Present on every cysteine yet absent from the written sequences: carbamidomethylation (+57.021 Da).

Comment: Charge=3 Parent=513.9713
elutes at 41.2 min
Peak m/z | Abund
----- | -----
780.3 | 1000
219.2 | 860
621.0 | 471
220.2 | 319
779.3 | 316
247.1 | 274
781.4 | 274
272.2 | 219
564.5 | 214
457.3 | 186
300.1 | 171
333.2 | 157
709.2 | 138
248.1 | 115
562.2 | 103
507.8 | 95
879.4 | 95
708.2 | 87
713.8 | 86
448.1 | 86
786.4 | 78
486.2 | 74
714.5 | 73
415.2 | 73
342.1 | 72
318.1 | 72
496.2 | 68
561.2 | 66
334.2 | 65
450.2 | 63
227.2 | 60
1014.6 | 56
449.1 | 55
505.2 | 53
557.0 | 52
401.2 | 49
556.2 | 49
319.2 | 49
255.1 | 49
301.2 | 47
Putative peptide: IWILDINSKPGRK
Match confidence: 99%
Mods: none
Precursor error: -0.8 ppm
Bond coverage: 7 of 12
Neutral mass: 1538.892 Da
Marked peaks: a(2) = 272.2, b(2) = 300.1, y(3)-18 = 342.1, y(8)^2+ = 450.2, y(4) = 457.3, y(9)^2+ = 507.8, y(10)^2+ = 564.5, y(11)^2+ = 621.0, y(12)^2+ = 713.8, y(7) = 786.4, y(9) = 1014.6

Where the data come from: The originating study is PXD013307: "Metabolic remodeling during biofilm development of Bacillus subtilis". Sample source (organism): Bacillus subtilis subsp. subtilis NCIB 3610 = ATCC 6051 = DSM 10. Sample details: strain: NCIB 3610; material: pellicle biofilm cells; time: 32 h. The peptides result from digestion with trypsin. Fragmentation mode: HCD. The fragment scans are low resolution (about ±0.5 m/z).